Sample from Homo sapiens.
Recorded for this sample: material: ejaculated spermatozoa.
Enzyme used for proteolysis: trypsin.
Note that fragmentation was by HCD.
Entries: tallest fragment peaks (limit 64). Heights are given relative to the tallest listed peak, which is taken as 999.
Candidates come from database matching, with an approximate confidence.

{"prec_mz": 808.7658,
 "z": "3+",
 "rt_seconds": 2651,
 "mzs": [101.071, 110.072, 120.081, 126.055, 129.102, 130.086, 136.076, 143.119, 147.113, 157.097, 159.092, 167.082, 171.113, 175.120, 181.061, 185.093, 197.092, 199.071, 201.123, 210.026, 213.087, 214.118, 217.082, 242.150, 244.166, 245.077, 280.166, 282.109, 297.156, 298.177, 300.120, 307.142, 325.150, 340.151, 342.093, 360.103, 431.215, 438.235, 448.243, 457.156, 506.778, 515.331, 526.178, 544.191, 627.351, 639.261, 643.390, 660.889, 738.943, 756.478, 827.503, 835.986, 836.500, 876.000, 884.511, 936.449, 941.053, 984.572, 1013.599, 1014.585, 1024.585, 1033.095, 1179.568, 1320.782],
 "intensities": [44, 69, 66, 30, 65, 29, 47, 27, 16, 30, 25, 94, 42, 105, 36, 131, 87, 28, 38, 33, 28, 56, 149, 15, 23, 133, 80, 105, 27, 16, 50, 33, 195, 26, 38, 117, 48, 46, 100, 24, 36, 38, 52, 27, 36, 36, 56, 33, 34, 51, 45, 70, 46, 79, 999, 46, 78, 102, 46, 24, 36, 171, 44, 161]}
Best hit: DEDPSLPGHRPPIWAIQVQLR
Confidence: 99%
Modifications: none | Mass error: +1.9 ppm | Intensity explained: 75% | Cleavages seen: 14 of 20 | Protein's organism: Homo sapiens | Neutral mass: 2423.276 Da | Order taken from the database: D1-E2, G8-H9, P11-I13, V18-L20
Fragment assignments: 101.071 (imm. Q), 110.072 (imm. H), 157.097 (internal-PS-CO), 159.092 (imm. W), 167.082 (internal-PS-H2O), 175.120 (y1), 185.093 (internal-PS), 201.123 (internal-SL), 213.087 (internal-DP), 217.082 (a2), 242.150 (internal-IQ), 245.077 (b2), 280.166 (internal-PSL-H2O), 282.109 (internal-DPS-H2O), 298.177 (internal-PSL), 300.120 (internal-DPS), 342.093 (b3-H2O), 360.103 (b3), 448.243 (internal-PGHR), 457.156 (b4), 515.331 (y4), 526.178 (b5-H2O), 544.191 (b5), 639.261 (b6-H2O), 643.390 (y5), 660.889 (y11^2), 738.943 (y12^2), 756.478 (y6), 827.503 (y7), 835.986 (y14^2), 876.000 (y15-NH3^2), 884.511 (y15^2), 941.053 (y16^2), 984.572 (y17^2), 1013.599 (y8), 1024.585 (y18-NH3^2), 1033.095 (y18^2), 1320.782 (y11)